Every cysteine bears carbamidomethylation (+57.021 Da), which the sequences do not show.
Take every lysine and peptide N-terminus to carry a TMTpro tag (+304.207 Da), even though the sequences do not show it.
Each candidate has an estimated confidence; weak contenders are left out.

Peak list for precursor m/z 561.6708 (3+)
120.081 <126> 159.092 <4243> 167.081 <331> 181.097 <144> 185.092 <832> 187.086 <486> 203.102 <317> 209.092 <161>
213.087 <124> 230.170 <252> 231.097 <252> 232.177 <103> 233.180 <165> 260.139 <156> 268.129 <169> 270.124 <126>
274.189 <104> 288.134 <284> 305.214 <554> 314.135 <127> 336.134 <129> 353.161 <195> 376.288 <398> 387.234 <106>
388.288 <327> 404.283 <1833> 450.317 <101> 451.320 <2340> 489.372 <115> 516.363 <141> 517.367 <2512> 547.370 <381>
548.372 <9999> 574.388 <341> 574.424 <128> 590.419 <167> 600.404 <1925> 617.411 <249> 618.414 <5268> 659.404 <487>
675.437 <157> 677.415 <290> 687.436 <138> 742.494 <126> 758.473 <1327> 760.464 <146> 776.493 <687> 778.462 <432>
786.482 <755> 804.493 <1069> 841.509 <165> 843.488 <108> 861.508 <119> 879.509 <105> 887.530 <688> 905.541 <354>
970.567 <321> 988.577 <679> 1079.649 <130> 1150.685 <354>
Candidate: VITWTTEPK - 0.99
Mods: only the fixed ones
Formula: C66[13C]14H129N13[15N]4O21
Mass error: +0.3 ppm
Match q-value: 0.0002
Measured neutral mass: 1681.991 Da
Labelled peaks:
y2	548.372
b3	618.414
immonium W	159.092
b2	517.367
y1	451.320
b3-H2O	600.404
b1	404.283
b4	804.493
int TT-H2O	185.092
b4-H2O	786.482
b5-H2O	887.530
a4	776.493
b6-H2O	988.577
whole tag	305.214
y3-H2O	659.404
y4	778.462
a1	376.288
b5	905.541
int TT	203.102
y3	677.415
int TW	288.134
int TE	231.097
a3	590.419
int TW-CO	260.139
int TW-H2O	270.124
int TE-H2O	213.087
a2	489.372
y5	879.509

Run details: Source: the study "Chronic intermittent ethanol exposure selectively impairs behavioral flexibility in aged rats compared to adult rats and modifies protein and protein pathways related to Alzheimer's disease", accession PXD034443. The sample was obtained from Rattus norvegicus. The sample: material: hippocampus; time: aged (70 weeks old at start); tmt mix: ethanol gavage and water gavage rats; fraction: 14. The digest was prepared with trypsin. The mass spectrometer used for acquisition was Q Exactive HF.